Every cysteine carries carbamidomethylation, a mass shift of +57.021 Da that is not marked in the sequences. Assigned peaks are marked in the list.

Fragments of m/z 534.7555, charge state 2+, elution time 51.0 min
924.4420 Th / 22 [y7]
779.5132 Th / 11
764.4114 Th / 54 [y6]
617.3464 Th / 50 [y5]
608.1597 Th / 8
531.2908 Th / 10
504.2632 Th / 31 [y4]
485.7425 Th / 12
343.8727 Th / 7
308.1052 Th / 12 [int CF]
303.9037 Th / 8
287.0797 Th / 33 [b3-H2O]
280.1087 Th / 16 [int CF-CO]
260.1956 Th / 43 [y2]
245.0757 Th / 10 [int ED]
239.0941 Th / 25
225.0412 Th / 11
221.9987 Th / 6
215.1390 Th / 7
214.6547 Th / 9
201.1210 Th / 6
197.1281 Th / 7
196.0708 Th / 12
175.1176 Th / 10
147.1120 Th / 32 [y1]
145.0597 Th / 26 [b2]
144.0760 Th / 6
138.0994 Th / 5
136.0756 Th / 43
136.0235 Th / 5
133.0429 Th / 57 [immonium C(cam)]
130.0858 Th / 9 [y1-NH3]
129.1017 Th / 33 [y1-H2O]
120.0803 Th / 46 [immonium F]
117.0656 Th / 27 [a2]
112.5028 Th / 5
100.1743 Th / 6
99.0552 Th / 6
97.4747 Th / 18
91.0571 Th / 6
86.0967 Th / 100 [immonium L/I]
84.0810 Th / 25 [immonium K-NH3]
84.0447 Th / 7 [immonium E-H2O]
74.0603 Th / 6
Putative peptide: GSCFLEDLK (0.99)
Modifications: only the fixed ones; Calculated monoisotopic mass: 1067.4957 Da; Precursor mass error: +0.7 ppm; Share of listed intensity explained: 71%; Backbone bonds with an ion: 6 of 8; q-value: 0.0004; Protein match: WD40 repeat domain-containing protein (GSPATT00039533001, A0DJA3); Observed mass: 1067.496 Da; Residues the ladder does not order: G1-S2, E6-D7

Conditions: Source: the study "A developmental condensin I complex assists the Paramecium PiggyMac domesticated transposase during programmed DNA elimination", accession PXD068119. The sample under study is from Paramecium tetraurelia. Digestion enzyme: trypsin. MS used: timsTOF Pro 2.